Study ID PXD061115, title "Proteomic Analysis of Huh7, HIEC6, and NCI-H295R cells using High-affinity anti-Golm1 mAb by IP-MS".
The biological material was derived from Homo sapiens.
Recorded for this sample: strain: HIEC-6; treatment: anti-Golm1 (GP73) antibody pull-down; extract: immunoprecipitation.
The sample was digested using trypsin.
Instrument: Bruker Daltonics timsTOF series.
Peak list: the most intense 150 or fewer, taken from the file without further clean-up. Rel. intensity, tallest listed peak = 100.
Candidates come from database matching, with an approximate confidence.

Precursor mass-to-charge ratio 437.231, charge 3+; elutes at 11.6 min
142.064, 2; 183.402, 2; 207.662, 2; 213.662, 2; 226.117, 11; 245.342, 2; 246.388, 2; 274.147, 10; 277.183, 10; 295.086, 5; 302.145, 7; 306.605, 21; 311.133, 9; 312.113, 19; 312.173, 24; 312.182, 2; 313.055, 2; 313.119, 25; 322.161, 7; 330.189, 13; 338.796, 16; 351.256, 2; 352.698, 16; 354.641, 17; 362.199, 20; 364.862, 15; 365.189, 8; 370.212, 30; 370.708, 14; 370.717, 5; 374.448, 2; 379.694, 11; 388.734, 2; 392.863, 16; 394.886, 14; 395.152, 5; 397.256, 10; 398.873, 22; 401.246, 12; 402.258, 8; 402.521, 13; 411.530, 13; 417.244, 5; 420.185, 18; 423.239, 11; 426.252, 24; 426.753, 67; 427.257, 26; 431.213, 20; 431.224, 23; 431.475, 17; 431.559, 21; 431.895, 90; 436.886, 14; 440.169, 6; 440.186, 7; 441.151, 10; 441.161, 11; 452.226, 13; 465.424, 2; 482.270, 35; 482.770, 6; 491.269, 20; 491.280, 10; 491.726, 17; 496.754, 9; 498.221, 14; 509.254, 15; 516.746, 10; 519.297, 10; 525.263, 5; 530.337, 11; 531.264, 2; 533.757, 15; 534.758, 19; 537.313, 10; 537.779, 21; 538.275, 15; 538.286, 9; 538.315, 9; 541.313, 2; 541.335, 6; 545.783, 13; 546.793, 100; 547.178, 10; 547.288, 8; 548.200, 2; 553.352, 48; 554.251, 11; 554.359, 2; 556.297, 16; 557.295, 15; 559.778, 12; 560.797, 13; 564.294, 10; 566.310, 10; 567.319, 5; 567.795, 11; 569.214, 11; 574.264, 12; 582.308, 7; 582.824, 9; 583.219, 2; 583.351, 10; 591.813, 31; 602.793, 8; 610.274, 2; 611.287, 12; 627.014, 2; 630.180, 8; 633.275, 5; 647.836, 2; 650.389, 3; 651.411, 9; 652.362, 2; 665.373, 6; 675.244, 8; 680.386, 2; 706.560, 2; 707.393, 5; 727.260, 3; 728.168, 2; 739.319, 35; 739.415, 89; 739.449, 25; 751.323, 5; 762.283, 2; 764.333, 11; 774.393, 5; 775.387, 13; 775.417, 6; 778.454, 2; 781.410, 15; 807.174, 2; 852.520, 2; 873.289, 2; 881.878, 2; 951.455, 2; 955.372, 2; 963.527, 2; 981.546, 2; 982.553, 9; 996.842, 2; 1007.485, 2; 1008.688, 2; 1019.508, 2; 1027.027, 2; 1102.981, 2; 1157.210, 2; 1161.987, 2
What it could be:
#1 QAEEIGEKLHR | 99%
Modified residues: none; Chemical formula: C55H92N18O19; Matched intensity: 33%; Bonds covered: 5 of 10; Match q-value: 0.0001; Protein match: Plectin (PLEC, Q15149); Position in protein: 2546-2556; Taxon: Homo sapiens; Measured neutral mass: 1308.671 Da; Residues the ladder does not order: Q1-E3, G6-E7, K8-L9, H10-R11
Identified fragments: y4^2 277.183; b3-H2O 311.133; b3-NH3 312.113; y2 312.182; y6^2 370.212; y7^2 426.753; y7^2 13C 427.257; prec-H2O^3 431.224; prec-H2O^3 13C 431.559; b4-H2O 440.169; b4-NH3 441.161; y8-H2O^2 482.270; y8-H2O^2 13C 482.770; y8^2 491.280; y9-H2O^2 546.793; y9-NH3^2 547.288; y4 553.352; b5-NH3 554.251; y4 13C 554.359; b10-NH3^2 559.778; y10-H2O^2 582.308; b6-H2O 610.274; y5-NH3 665.373; b7-H2O 739.319; y6 739.415; y8-H2O 963.527; y8 981.546